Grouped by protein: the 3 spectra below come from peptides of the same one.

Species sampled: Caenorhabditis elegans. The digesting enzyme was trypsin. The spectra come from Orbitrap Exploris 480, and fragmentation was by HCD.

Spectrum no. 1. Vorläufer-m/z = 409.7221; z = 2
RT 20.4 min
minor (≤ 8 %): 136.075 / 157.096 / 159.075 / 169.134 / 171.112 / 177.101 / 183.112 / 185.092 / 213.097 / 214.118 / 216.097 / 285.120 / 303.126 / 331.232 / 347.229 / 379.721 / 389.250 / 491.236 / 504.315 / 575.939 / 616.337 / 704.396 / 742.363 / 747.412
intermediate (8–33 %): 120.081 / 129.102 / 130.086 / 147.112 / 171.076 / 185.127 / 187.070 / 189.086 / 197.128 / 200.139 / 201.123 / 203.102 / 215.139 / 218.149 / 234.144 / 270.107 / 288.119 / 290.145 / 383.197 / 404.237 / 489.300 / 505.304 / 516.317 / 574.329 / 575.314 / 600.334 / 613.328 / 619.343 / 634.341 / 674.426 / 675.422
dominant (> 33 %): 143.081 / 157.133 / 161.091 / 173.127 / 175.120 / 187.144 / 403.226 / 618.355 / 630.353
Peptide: STNILDR
Probability correct: 95%
Ion assignments:
161.091	a2+
171.076	b2-H2O+
175.120	y1+
189.086	b2+
285.120	b3-H2O+
290.145	y2+
303.126	b3+
403.226	y3+
516.317	y4+
613.328	y5-NH3+
630.353	y5+

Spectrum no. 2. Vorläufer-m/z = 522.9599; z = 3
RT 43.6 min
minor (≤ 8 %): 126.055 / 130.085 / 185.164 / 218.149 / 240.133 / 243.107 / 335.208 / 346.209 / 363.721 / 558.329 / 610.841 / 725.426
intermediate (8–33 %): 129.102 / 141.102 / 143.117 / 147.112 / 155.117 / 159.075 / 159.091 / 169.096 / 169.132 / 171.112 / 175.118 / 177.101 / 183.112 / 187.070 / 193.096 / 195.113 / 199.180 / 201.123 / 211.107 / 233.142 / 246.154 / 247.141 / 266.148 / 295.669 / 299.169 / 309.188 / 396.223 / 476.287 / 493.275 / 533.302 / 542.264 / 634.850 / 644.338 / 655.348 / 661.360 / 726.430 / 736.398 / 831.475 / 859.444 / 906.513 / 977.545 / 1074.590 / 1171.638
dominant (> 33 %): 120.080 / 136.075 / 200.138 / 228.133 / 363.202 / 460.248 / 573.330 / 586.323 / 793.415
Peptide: NLAPPPAIGYINQAK
Probability correct: 99%
Ion assignments:
129.102	y1-H2O+
130.085	y1-NH3+
136.075	immonium Y
141.102	internal-AP-CO
143.117	internal-IG-CO
147.112	y1+
169.096	internal-AP
171.112	internal-IG
195.113	internal-PP
200.138	a2+
201.123	y2-NH3+
211.107	b2-NH3+
218.149	y2+
228.133	b2+
243.107	internal-NQ
266.148	internal-APP
299.169	b3+
346.209	y3+
363.202	internal-APPP
396.223	b4+
460.248	y4+
476.287	internal-PPPAI
493.275	b5+
533.302	internal-PPPAIG
573.330	y5+
586.323	y11++
634.850	y12++
644.338	b7-NH3+
661.360	b7+
736.398	y6+
793.415	y7+
831.475	b9+
977.545	y9+
1074.590	y10+
1171.638	y11+

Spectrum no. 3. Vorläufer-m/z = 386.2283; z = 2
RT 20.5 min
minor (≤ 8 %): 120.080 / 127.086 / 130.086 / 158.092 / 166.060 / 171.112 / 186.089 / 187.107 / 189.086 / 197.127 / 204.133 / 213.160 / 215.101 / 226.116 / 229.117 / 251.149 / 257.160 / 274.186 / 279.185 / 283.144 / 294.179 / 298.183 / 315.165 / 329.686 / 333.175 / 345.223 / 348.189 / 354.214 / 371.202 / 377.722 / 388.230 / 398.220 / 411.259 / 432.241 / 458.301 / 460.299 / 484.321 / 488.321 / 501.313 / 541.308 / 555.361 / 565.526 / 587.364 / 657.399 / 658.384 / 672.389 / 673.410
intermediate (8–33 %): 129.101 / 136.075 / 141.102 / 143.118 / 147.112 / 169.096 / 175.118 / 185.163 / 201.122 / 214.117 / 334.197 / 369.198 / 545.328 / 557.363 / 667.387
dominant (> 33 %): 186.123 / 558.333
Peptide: NVGLNVR
Probability correct: 99%
Ion assignments:
158.092	y1-NH3+
175.118	y1+
186.123	a2+
214.117	b2+
257.160	y2-NH3+
274.186	y2+
371.202	y3-NH3+
388.230	y3+
501.313	y4+
541.308	y5-NH3+
558.333	y5+
657.399	y6+

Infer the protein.
WD repeat-containing protein fzy-1 (fzy-1, Q09373).

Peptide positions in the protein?
NLAPPPAIGYINQAK (125-139), STNILDR (490-496), NVGLNVR (501-507).

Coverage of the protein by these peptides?
Coverage = 29/507 residues = 6%.